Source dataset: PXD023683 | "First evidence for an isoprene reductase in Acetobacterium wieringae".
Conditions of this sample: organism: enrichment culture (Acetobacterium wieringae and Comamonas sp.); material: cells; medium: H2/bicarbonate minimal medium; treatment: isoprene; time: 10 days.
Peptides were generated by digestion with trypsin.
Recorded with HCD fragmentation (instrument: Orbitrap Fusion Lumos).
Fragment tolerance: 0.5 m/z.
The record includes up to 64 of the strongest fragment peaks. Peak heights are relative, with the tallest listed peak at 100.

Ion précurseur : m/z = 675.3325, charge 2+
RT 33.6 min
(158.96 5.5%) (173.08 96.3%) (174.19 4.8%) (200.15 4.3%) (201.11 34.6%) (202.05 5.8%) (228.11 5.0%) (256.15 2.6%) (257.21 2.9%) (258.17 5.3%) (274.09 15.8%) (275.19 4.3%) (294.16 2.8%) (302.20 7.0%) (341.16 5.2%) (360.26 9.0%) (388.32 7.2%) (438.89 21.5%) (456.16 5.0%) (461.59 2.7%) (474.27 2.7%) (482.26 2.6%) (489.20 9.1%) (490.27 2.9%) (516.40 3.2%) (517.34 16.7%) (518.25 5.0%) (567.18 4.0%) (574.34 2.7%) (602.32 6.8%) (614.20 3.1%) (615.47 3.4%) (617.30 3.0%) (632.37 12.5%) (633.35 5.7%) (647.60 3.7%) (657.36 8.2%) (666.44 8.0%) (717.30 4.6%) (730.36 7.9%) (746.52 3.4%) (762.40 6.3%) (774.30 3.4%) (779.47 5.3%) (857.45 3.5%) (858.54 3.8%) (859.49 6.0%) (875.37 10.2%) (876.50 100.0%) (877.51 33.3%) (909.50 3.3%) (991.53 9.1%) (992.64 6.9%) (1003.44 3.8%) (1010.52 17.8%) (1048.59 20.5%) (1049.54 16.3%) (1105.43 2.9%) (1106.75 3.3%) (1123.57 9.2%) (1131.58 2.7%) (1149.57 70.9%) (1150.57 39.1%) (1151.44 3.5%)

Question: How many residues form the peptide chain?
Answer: It contains 12 residues.

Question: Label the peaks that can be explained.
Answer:
y2: 275.19
y3: 388.32
y4: 517.34
y5: 632.37
y6: 779.47
y7: 876.50
y7²⁺: 438.89
y8: 991.53
y9: 1048.59
y10: 1149.57
b2: 201.11
b3: 302.20
b5: 474.27
y2-H2O: 257.21
y2-NH3: 258.17
y6-NH3: 762.40
y7-H2O: 858.54
y7-NH3: 859.49
y10-H2O: 1131.58
b4-H2O: 341.16
b5-H2O: 456.16
a2: 173.08
a3: 274.09
prec-H2O²⁺: 666.44
y4 13C: 518.25
y5 13C: 633.35
y7 13C: 877.51
y8 13C: 992.64
y9 13C: 1049.54
y10 13C: 1150.57

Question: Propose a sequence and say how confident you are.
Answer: TVTGDPFDELQK
Reliability: 99%
Alternative assignments: -

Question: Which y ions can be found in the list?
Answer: y2, y3, y4, y5, y6, y7, y8, y9 and y10.

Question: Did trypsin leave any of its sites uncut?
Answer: No.

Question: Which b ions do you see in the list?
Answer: b2, b3 and b5.